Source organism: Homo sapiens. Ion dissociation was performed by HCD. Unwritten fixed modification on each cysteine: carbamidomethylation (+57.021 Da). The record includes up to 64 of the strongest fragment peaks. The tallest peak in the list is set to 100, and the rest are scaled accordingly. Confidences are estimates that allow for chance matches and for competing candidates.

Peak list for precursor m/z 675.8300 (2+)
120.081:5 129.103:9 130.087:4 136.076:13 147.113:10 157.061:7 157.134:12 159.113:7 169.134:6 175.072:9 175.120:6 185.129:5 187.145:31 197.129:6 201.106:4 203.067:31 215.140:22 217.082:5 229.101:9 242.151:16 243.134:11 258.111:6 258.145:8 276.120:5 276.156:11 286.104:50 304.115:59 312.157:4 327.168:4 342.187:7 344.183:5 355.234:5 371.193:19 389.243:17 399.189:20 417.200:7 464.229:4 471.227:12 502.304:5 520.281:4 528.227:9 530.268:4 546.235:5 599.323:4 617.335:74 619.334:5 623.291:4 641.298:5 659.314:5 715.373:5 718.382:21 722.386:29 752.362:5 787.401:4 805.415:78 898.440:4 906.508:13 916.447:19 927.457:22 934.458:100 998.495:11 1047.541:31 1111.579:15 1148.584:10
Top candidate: SDTLESTPMLEK [very high]
Modified residues: none; Formula: C56H95N13O23S; Theoretical neutral mass: 1349.6384 Da; Precursor mass error: +5.2 ppm; Protein's organism: Homo sapiens; Measured neutral mass: 1349.645 Da
What each peak is:
120.081 5 none
129.103 9 y1-H2O
130.087 4 y1-NH3
136.076 13 none
147.113 10 y1
157.061 7 none
157.134 12 none
159.113 7 none
169.134 6 none
175.072 9 a2
175.120 6 none
185.129 5 none
187.145 31 TL-CO internal
197.129 6 TL-H2O internal
201.106 4 PM-CO internal
203.067 31 b2
215.140 22 TL internal
217.082 5 DT internal
229.101 9 PM internal
242.151 16 none
243.134 11 LE internal
258.111 6 none
258.145 8 y2-H2O
276.120 5 a3
276.156 11 y2
286.104 50 b3-H2O
304.115 59 b3
312.157 4 none
327.168 4 none
342.187 7 PML internal
344.183 5 TLE internal
355.234 5 none
371.193 19 none
389.243 17 y3
399.189 20 b4-H2O
417.200 7 b4
464.229 4 none
471.227 12 PMLE internal
502.304 5 none
520.281 4 y4
528.227 9 b5-H2O
530.268 4 none
546.235 5 none
599.323 4 y5-H2O
617.335 74 y5
619.334 5 none
623.291 4 none
641.298 5 none
659.314 5 none
715.373 5 none
718.382 21 y6
722.386 29 none
752.362 5 none
787.401 4 y7-H2O
805.415 78 y7
898.440 4 none
906.508 13 none
916.447 19 y8-H2O
927.457 22 none
934.458 100 y8
998.495 11 none
1047.541 31 y9
1111.579 15 none
1148.584 10 y10